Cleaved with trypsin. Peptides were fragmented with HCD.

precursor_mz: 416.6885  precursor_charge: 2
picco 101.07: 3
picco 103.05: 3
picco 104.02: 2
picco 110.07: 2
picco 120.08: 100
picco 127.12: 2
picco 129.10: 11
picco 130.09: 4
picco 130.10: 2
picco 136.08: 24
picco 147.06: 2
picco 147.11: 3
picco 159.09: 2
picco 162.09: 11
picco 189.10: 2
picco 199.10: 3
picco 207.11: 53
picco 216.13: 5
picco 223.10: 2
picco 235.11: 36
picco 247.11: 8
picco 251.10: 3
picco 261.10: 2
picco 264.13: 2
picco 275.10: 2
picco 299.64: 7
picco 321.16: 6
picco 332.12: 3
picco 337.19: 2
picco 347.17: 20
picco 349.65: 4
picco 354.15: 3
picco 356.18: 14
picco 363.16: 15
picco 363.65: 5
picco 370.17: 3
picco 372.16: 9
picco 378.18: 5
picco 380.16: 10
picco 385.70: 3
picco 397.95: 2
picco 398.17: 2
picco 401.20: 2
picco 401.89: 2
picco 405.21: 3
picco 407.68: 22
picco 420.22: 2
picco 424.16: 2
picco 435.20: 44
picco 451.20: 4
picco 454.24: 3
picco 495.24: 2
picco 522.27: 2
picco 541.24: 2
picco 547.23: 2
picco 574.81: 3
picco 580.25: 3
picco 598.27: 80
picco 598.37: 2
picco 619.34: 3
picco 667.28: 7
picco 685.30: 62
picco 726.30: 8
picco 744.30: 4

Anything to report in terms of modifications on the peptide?
Yes - propionamide on C6.

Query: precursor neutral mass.
831.362 Da, from (m/z − 1.00728) × 2.

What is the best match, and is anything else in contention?
FSYGGC(pam)K
Conf.: 90%

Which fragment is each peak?
y1 147.11; y2 321.16; y3 378.18; y4 435.20; y5 598.27; y5++ 299.64; y6 685.30; b2 235.11; b3 398.17; y1-H2O 129.10; y1-NH3 130.09; y6-H2O 667.28; b3-H2O 380.16; a2 207.11; precursor-H2O++ 407.68; imm F 120.08; imm Y 136.08

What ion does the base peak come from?
At m/z 120.08 the ion is imm F, which denotes the immonium ion of phenylalanine.